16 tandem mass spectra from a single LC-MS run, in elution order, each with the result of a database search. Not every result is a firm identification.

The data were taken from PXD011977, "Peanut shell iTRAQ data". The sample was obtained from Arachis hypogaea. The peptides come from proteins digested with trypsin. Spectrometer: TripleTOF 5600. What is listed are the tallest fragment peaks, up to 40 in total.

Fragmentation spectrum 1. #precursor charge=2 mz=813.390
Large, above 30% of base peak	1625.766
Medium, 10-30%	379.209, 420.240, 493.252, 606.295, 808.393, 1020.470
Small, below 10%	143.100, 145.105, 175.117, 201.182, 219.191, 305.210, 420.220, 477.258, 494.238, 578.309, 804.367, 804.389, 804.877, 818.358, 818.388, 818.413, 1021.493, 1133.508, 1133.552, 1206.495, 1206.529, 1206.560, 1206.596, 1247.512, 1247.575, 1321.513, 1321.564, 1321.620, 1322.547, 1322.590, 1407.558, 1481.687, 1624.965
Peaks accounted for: 175.117 -> y1 +R, 379.209 -> y3 +FG, 493.252 -> y4 +N, 808.393 -> y7 +LSN[Deamidated], 1020.470 -> y9 +PD, 1206.529 -> y11 +GE, 420.240 -> b1 +[iTRAQ8plex]-D, 477.258 -> b2 +G, 606.295 -> b3 +E, 818.388 -> b5 +PD, 1133.508 -> b8 +LSN[Deamidated], 1247.575 -> b9 +N, 578.309 -> a3, 804.389 -> p-H2O++, 804.877 -> p-NH3++, 1625.766 -> p, 305.210 -> intact tag
Hits: {"[iTRAQ8plex]-DGEPDLSN[Deamidated]NFGR": 0.75, "[iTRAQ8plex]-DGEPDLSNN[Deamidated]FGR": 0.25}
The site of the modification is ambiguous.

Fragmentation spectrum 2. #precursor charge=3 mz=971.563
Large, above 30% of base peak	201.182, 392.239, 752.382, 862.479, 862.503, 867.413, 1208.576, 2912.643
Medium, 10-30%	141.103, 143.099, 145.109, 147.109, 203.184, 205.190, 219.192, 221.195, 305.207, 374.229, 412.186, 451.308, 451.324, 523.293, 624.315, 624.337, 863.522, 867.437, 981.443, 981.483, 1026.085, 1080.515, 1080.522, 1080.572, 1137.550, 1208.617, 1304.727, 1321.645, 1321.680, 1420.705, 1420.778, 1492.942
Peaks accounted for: 451.324 -> y1 +K[iTRAQ8plex], 862.503 -> y5, 1492.942 -> y8 +VVK[iTRAQ8plex], 392.239 -> b1 +[iTRAQ8plex]-S, 523.293 -> b2 +M, 624.337 -> b3 +T, 752.382 -> b4 +Q, 867.413 -> b5 +N[Deamidated], 981.443 -> b6 +N, 1080.522 -> b7 +V, 1137.550 -> b8 +G, 1208.576 -> b9 +A, 1321.680 -> b10 +L, 1026.085 -> b14++, 2912.643 -> p
Hits: {"[iTRAQ8plex]-SMTQN[Deamidated]NVGALVVVK[iTRAQ8plex]PGEQK[iTRAQ8plex]": 0.95}
Chemical formula: C106[13C]21H218N33[15N]3O38S | Explained intensity: 45% | Bond coverage: 13 of 18 | Source protein: CBS domain-containing protein (Ahy_B07g087366, A0A444YBV0) | Protein's organism: Arachis hypogaea | Order not fixed by the main ion series: V12-K14, P15-Q18

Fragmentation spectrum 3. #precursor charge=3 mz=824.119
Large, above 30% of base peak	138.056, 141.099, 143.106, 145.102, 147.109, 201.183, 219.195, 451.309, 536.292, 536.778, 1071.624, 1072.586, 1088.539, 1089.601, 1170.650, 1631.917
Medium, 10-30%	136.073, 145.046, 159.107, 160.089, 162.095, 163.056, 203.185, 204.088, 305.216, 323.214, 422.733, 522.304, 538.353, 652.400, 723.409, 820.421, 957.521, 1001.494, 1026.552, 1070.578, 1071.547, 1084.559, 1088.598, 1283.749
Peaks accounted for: 538.353 -> y2 +SK[iTRAQ8plex], 652.400 -> y3 +N, 1088.539 -> y7, 422.733 -> b5++, 536.292 -> b7++ +LN, 1170.650 -> b8 +V, 1283.749 -> b9 +L, 1071.547 -> y7-NH3, 136.073 -> imm. Y, 305.216 -> intact tag
Hits: {"[iTRAQ8plex]-RN[Ammonia-loss]GQTLNVLVSYDANSK[iTRAQ8plex]": 0.25, "[iTRAQ8plex]-RNGQ[Ammonia-loss]TLNVLVSYDANSK[iTRAQ8plex]": 0.15}
The site of the modification is ambiguous.

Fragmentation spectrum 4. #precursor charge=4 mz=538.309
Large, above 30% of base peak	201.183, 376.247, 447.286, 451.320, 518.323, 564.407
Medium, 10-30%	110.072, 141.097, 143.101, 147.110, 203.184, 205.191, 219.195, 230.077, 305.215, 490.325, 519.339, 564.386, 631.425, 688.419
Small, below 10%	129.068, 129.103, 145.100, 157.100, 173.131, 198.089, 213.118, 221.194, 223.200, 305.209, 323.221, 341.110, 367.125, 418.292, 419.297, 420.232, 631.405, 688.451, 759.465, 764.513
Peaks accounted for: 451.320 -> y1 +K[iTRAQ8plex], 564.407 -> y2 +L, 764.513 -> y4 +SI, 376.247 -> b1 +[iTRAQ8plex]-A, 447.286 -> b2 +A, 518.323 -> b3 +A, 631.405 -> b4 +I, 688.419 -> b5 +G, 759.465 -> b6 +A, 419.297 -> a2, 490.325 -> a3, 230.077 -> int NN[Deamidated]
Hits: {"[iTRAQ8plex]-AAAIGANN[Deamidated]QAAQSILK[iTRAQ8plex]": 0.35, "[iTRAQ8plex]-AAAIGAN[Deamidated]NQAAQSILK[iTRAQ8plex]": 0.30, "[iTRAQ8plex]-AAAIGANNQAAQSILK[iTRAQ8plex] via the M+1 peak": 0.15, "[iTRAQ8plex]-AAAIGANNQAAQ[Deamidated]SILK[iTRAQ8plex]": 0.10}
Source protein: Proteasome subunit alpha type (Ahy_B04g071125, A0A444ZK37) | Protein's organism: Arachis hypogaea

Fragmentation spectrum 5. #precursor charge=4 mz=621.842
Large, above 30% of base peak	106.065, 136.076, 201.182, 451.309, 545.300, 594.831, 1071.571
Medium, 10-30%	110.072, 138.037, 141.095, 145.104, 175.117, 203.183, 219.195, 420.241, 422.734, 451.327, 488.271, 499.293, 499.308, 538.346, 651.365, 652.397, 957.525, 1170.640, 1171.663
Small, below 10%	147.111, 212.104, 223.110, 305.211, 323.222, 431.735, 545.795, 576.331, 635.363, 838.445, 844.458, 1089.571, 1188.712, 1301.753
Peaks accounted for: 451.327 -> y1 +K[iTRAQ8plex], 538.346 -> y2 +S, 652.397 -> y3 +N, 838.445 -> y5 +DA, 844.458 -> b5, 422.734 -> b5++, 957.525 -> b6 +L, 1071.571 -> b7 +N, 1170.640 -> b8 +V, 635.363 -> y3-NH3, 136.076 -> imm. Y, 305.211 -> intact tag
Hits: {"[iTRAQ8plex]-RN[Ammonia-loss]GQTLNVLVTYDANSK[iTRAQ8plex]": 0.45, "[iTRAQ8plex]-RNGQ[Ammonia-loss]TLNVLVTYDANSK[iTRAQ8plex]": 0.25}
The site of the modification is ambiguous.

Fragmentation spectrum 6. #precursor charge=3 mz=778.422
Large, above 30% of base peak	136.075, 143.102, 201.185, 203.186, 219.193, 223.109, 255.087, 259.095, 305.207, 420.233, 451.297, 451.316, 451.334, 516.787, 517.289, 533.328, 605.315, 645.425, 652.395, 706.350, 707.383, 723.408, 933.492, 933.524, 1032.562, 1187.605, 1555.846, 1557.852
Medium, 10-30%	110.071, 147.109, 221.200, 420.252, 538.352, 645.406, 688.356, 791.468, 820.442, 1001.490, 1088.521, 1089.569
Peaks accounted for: 451.316 -> y1 +K[iTRAQ8plex], 538.352 -> y2 +S, 652.395 -> y3 +N, 1187.605 -> y8, 420.233 -> b1 +[iTRAQ8plex]-N[Deamidated], 605.315 -> b3 +GQ, 933.492 -> b6 +TLN, 1032.562 -> b7 +V, 820.442 -> y5-H2O, 688.356 -> b4-H2O, 136.075 -> imm. Y
Hits: {"[iTRAQ8plex]-N[Deamidated]GQTLNVLVSYDANSK[iTRAQ8plex] via the M+1 peak": 0.55}

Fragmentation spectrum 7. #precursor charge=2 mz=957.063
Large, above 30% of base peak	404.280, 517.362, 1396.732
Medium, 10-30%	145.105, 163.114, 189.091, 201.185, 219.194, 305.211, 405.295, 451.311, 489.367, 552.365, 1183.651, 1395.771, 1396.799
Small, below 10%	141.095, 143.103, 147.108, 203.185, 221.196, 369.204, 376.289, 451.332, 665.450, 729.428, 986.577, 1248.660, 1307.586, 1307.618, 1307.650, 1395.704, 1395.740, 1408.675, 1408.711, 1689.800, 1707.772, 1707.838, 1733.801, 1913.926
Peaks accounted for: 451.311 -> y1 +K[iTRAQ8plex], 552.365 -> y2 +T, 665.450 -> y3 +I, 404.280 -> b1 +[iTRAQ8plex]-V, 517.362 -> b2 +L, 986.577 -> b7, 376.289 -> a1, 489.367 -> a2, 305.211 -> intact tag
Hits: {"[iTRAQ8plex]-VLPDGSLMEITK[iTRAQ8plex] via the M+2 peak": 0.99}
Chemical formula: C71[13C]14H147N19[15N]2O25S | Explained intensity: 45% | Bond coverage: 6 of 11 | Order not fixed by the main ion series: P3-L7, M8-E9

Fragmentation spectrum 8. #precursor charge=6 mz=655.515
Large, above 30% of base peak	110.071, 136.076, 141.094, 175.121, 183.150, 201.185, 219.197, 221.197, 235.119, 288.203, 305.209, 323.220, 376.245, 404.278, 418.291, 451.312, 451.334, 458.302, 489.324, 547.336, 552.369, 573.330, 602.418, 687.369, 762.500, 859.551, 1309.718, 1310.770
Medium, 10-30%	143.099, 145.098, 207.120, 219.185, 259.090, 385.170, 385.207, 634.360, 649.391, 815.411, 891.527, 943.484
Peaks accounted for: 451.312 -> y1 +K[iTRAQ8plex], 552.369 -> y2 +T, 762.500 -> y4 +PL, 859.551 -> y5 +P, 376.245 -> b1 +[iTRAQ8plex]-A, 602.418 -> b3 +IL, 110.071 -> imm. H, 305.209 -> intact tag
Hits: {"[iTRAQ8plex]-AILLENQEQN[Deamidated]GETTLAEPHIMTGVSSPPLTK[iTRAQ8plex]": 0.40, "[iTRAQ8plex]-AILLEN[Deamidated]QEQNGETTLAEPHIMTGVSSPPLTK[iTRAQ8plex]": 0.10, "[iTRAQ8plex]-AILLENQEQNGETTLAEPHIMTGVSSPPLTK[iTRAQ8plex] via the M+1 peak": 0.05}
A deamidated peptide is hard to tell from a heavier isotope of the unmodified one.

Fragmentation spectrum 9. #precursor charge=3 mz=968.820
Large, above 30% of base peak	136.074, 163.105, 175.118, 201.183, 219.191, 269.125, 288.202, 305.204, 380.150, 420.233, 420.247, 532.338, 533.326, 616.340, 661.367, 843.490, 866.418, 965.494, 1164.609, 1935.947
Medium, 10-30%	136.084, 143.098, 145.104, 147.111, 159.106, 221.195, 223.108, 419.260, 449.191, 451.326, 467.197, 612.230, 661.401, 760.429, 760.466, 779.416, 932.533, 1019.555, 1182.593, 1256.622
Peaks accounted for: 175.118 -> y1 +R, 288.202 -> y2 +L, 616.340 -> y5 +NVD, 779.416 -> y6 +Y, 965.494 -> y8 +VS, 1256.622 -> y10 +YQ, 419.260 -> b1 +[iTRAQ8plex]-N, 532.338 -> b2 +L, 843.490 -> b5 +Q[Ammonia-loss]VT, 1164.609 -> b8 +ASY, 136.074 -> imm. Y
Hits: {"[iTRAQ8plex]-NLQ[Ammonia-loss]VTASYPDGQSYQVSYNVDLR": 0.35}

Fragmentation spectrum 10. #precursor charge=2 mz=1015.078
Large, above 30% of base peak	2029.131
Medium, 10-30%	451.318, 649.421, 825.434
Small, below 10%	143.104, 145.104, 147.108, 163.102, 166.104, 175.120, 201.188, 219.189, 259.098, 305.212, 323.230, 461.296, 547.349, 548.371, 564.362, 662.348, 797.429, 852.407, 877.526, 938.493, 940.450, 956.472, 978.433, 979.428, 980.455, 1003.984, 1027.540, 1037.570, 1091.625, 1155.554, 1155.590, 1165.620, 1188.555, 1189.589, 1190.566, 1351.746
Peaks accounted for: 451.318 -> y1 +K[iTRAQ8plex], 564.362 -> y2 +P[Oxidation], 1091.625 -> y8, 547.349 -> b2 +[iTRAQ8plex]-EL, 825.434 -> b4 +DY, 1037.570 -> b6 +LV, 1165.620 -> b8 +GA, 1351.746 -> b10 +VS, 797.429 -> a4, 2029.131 -> p, 305.212 -> intact tag
Hits: {"[iTRAQ8plex]-ELDYLVGAVSNP[Oxidation]K[iTRAQ8plex]": 0.70}

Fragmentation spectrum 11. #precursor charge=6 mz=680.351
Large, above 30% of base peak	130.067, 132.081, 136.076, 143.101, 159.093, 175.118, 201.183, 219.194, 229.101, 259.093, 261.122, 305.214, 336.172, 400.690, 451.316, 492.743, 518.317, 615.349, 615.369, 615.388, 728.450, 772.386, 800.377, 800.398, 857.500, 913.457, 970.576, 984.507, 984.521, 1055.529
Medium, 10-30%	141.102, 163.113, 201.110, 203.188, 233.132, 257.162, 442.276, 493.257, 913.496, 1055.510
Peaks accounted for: 175.118 -> y1 +R, 518.317 -> y4 +MLV, 615.369 -> y5 +P, 728.450 -> y6 +I, 857.500 -> y7 +E, 970.576 -> y8 +I, 442.276 -> b1 +[iTRAQ8plex]-H, 336.172 -> b3++ +ND, 800.377 -> b4 +E, 400.690 -> b4++, 913.457 -> b5 +L, 984.507 -> b6 +A, 1055.529 -> b7 +A, 257.162 -> y2-NH3, 772.386 -> a4, 229.101 -> int PM, 261.122 -> int PY, 136.076 -> imm. Y, 159.093 -> imm. W, 305.214 -> intact tag
Hits: {"[iTRAQ8plex]-HNDELAALETWDN[Deamidated]GK[iTRAQ8plex]PYEQSAQIEIPMLVR": 0.60, "[iTRAQ8plex]-HNDELAALETWDNGK[iTRAQ8plex]PYEQSAQIEIPMLVR via the M+1 peak": 0.20}
A deamidated peptide is hard to tell from a heavier isotope of the unmodified one.

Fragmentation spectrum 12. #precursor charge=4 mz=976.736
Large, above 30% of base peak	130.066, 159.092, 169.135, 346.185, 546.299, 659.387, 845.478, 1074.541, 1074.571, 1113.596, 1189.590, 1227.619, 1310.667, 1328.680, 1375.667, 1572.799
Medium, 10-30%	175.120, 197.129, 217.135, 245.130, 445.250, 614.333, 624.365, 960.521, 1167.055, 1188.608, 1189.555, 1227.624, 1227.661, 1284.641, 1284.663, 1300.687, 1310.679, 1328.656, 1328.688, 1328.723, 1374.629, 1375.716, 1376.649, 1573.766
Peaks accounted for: 175.120 -> y1 +R, 346.185 -> y3 +GN, 445.250 -> y4 +V, 546.299 -> y5 +T, 659.387 -> y6 +L, 845.478 -> y8 +SV, 960.521 -> y9 +N[Deamidated], 1074.541 -> y10 +N, 1189.590 -> y11 +N[Deamidated], 1375.667 -> y12 +W, 624.365 -> b2 +[iTRAQ8plex]-YR, 1113.596 -> b7, 1227.624 -> b8 +N, 614.333 -> b8++, 1328.688 -> b9 +T, 1572.799 -> b11 +PF, 1167.055 -> b18++, 1310.679 -> b9-H2O, 1300.687 -> a9, 169.135 -> int PV-CO, 197.129 -> int PV, 217.135 -> int PF-CO, 245.130 -> int PF, 159.092 -> imm. W
Hits: {"[iTRAQ8plex]-YRPSSAFNTPFWTTNSGNPVWN[Deamidated]NN[Deamidated]SVLTVGNR": 0.75, "[iTRAQ8plex]-YRPSSAFNTPFWTTNSGNPVWNN[Deamidated]N[Deamidated]SVLTVGNR": 0.15, "[iTRAQ8plex]-YRPSSAFNTPFWTTNSGNPVWNNN[Deamidated]SVLTVGNR via the M+1 peak": 0.10}
Source protein: Catalase (Ahy_A08g037744, A0A445BRP0) | Protein's organism: Arachis hypogaea

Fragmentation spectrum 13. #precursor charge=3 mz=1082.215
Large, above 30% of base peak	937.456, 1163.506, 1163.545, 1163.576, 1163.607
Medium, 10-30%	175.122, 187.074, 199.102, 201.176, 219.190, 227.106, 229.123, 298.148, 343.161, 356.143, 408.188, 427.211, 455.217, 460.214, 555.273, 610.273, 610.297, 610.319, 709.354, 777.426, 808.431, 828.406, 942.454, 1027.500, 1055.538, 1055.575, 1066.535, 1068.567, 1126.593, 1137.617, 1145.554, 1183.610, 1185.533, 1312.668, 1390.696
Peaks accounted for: 175.122 -> y1 +R, 610.297 -> y5, 709.354 -> y6 +V, 808.431 -> y7 +V, 937.456 -> y8 +E, 1066.535 -> y9 +E, 1163.576 -> y10 +P, 1390.696 -> y12 +NL, 460.214 -> b4, 828.406 -> b8, 942.454 -> b9 +N, 1055.538 -> b10 +L, 1126.593 -> b11 +A, 1183.610 -> b12 +G, 1312.668 -> b13 +E, 408.188 -> y3-NH3, 1145.554 -> y10-H2O, 555.273 -> b11-NH3++, 343.161 -> int IDN, 356.143 -> int PEE, 455.217 -> int PEEV
Hits: {"TDSRPSIANLAGENSIIDNLPEEVVANSYR": 0.99}
Chemical formula: C137H222N40O51 | Explained intensity: 51% | Bond coverage: 15 of 29 | Order not fixed by the main ion series: T1-R4, P5-A8, N14-D18, N19-L20, A26-Y29

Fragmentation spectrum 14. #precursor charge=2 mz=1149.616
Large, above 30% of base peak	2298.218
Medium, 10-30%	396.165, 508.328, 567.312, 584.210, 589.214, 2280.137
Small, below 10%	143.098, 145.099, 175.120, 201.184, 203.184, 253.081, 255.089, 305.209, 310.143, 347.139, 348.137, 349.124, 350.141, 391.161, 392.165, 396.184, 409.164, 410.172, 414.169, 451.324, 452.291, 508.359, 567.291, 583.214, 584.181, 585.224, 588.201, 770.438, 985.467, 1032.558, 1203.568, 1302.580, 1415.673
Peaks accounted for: 451.324 -> y1 +K[iTRAQ8plex], 770.438 -> y4 +FDG, 452.291 -> b1 +[iTRAQ8plex]-F, 567.312 -> b2 +N[Deamidated], 1203.568 -> b8, 1415.673 -> b10 +VL, 2298.218 -> p
Hits: {"[iTRAQ8plex]-FN[Deamidated]GESTFDVLIFDGK[iTRAQ8plex]": 0.70}

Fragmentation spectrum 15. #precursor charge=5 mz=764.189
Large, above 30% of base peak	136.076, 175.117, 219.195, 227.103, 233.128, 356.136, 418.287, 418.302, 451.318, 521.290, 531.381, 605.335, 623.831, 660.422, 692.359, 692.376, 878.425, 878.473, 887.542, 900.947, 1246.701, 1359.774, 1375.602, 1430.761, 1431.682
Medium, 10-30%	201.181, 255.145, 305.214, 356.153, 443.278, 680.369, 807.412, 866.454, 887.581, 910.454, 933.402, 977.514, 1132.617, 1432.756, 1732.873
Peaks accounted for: 175.117 -> y1 +R, 605.335 -> y5, 692.376 -> y6 +S, 807.412 -> y7 +N[Deamidated], 878.425 -> y8 +A, 977.514 -> y9 +V, 1431.682 -> y13, 521.290 -> b2 +[iTRAQ8plex]-TD, 1132.617 -> b8, 623.831 -> b9++ +N, 1359.774 -> b10 +L, 680.369 -> b10++, 1430.761 -> b11 +A, 255.145 -> y2-NH3, 900.947 -> b15-NH3++, 136.076 -> imm. Y
Hits: {"[iTRAQ8plex]-TDSRPSIANLAGENSIIDNLPEEVVAN[Deamidated]SYGLPR": 0.85}
Chemical formula: C157[13C]7H266N45[15N]O58 | Explained intensity: 39% | Bond coverage: 12 of 32 | Order not fixed by the main ion series: T1-D2, S3-A8, G12-L20, P21-V24, Y29-P32

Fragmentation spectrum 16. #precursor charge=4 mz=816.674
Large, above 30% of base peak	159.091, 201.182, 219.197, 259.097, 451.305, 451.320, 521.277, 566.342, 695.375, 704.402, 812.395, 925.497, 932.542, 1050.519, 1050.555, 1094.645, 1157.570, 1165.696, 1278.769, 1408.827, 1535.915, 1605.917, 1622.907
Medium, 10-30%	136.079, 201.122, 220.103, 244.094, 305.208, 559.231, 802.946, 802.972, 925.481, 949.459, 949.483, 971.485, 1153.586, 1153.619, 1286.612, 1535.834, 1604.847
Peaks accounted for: 451.320 -> y1 +K[iTRAQ8plex], 949.483 -> y6, 1050.519 -> y7 +T, 812.395 -> b4, 925.497 -> b5 +L, 1153.619 -> b7 +ID, 136.079 -> imm. Y
Hits: {"[iTRAQ8plex]-TDYQLIDISEDGFVSLLTEN[Ammonia-loss]GNTK[iTRAQ8plex]": 0.20, "[iTRAQ8plex]-TDYQLIDISEDGFVSLLTENGN[Ammonia-loss]TK[iTRAQ8plex]": 0.20}
The site of the modification is ambiguous.